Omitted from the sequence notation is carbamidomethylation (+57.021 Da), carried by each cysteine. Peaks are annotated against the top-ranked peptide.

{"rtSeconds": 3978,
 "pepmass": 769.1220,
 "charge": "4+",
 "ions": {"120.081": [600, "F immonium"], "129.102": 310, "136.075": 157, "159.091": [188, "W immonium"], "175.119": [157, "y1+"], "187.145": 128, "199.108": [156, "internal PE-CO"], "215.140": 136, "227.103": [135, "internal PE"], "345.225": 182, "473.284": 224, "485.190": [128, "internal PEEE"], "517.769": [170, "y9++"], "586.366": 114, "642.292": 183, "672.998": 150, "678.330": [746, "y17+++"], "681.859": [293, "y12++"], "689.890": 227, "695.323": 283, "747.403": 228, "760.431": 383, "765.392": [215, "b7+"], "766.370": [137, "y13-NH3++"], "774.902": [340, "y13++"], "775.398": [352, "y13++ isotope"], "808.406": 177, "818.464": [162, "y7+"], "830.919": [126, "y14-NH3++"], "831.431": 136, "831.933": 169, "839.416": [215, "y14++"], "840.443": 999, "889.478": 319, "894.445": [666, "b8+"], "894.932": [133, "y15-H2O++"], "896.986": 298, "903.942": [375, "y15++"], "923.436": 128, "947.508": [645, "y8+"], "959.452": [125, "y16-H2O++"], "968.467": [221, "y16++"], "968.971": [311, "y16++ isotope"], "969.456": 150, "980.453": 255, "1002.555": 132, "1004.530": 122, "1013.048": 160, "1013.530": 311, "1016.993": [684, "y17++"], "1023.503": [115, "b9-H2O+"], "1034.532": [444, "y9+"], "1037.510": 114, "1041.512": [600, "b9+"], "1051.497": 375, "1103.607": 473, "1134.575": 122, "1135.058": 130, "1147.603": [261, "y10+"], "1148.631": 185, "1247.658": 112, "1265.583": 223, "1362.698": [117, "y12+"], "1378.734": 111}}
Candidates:
  KIMTGSFEFPEEEWSQISEMAKDVVR | firm
Modified residues: none
Formula: C136H209N33O44S2
Calculated mass: 3072.4573 Da
Error: +0.5 ppm
Cleavages seen: 13 of 25
From protein: MAP kinase-activated protein kinase 5 (MAPKAPK5, Q8IW41)
Organism: Homo sapiens
Neutral mass: 3072.459 Da
Order not shown by the fragments: K1-F7, S15-Q16, M20-V25
Apparently also in the isolation window: KFCTTGIDGAMTIWDFKTLESSIQGLR (4+, m/z 769.64): y3+ 345.225, y4+ 473.284, y5+ 586.366, b6+ 695.323, y7+ 760.431, b7+ 808.406, y8+ 889.478, b8+ 923.436, b9+ 980.453, b10+ 1051.497, y10+ 1103.607

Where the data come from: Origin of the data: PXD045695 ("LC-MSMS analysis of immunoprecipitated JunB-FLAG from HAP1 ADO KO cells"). Species of origin: Homo sapiens. Sample conditions: strain: HAP1; material: cells; genotype: ADO knockout, transfected with JUNB-FLAG plasmid; health: chronic myelogenous leukemia derived cell line; treatment: non-targeting control siRNA; dose: 25 nM siRNA; medium: IMDM; extract: JUNB-FLAG immunoprecipitation (Flag-Trap), Arg-C digest. Precursors were fragmented using HCD; instrument: Orbitrap Eclipse.